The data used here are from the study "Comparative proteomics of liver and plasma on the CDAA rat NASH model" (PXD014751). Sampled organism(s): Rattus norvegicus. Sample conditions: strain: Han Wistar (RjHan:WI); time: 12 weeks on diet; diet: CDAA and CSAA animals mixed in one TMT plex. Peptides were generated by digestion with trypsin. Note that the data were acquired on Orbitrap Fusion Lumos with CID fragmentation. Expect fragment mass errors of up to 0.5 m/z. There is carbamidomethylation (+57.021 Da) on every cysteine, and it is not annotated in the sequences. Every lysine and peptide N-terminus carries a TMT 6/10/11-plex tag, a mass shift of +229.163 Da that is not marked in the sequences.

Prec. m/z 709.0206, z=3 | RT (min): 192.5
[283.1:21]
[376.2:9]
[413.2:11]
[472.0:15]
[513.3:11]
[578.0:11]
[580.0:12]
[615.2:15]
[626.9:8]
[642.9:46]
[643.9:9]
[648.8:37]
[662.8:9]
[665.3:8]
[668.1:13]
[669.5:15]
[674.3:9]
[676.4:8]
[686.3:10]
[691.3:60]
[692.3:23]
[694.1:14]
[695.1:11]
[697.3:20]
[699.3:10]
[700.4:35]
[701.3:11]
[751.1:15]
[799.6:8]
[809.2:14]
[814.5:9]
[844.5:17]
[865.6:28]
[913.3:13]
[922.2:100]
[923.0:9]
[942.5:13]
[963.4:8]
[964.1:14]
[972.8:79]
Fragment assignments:
- y2 +TY, 283.1
- b5, 814.5
- b6 +Q, 942.5
- b8(2+) +DT, 580.0
- b11(2+) +NDI, 751.1
- b13(2+) +ND, 865.6
- b14(2+) +I, 922.2
- b15(2+) +T, 972.8
Peptide matches:
1) EITQIQDTNDINDITY	90%
Modifications: only the fixed ones
Formula: C88[13C]4H146N21[15N]O35
Monoisotopic mass: 2124.0425 Da
Mass error: -1.2 ppm
Explained intensity: 35%
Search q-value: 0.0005
Measured neutral mass: 2124.040 Da
Order taken from the database: E1-I5, D7-T8, N9-I11, N12-D13